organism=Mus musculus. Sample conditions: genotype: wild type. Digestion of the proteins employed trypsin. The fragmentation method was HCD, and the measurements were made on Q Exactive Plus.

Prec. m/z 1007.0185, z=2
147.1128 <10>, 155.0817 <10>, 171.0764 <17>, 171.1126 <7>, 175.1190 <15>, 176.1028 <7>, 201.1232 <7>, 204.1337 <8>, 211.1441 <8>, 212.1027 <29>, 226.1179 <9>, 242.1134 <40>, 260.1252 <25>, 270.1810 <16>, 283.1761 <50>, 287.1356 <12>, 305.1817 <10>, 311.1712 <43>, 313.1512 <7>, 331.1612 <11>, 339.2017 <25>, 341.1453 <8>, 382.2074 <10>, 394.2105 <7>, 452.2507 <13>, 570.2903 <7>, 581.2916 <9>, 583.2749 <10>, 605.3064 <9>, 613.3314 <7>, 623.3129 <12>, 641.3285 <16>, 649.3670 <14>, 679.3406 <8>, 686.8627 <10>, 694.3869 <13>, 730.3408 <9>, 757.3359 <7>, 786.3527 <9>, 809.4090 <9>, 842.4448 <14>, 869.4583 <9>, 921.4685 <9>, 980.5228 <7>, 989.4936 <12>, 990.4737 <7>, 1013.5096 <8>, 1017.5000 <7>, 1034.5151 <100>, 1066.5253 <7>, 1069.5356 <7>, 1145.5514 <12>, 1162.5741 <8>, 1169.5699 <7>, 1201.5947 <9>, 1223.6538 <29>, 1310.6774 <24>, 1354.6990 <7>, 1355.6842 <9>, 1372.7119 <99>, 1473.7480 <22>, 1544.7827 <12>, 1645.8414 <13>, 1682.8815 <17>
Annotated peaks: none made
Candidate sequences: unassigned
Precursor neutral mass: 2012.022 Da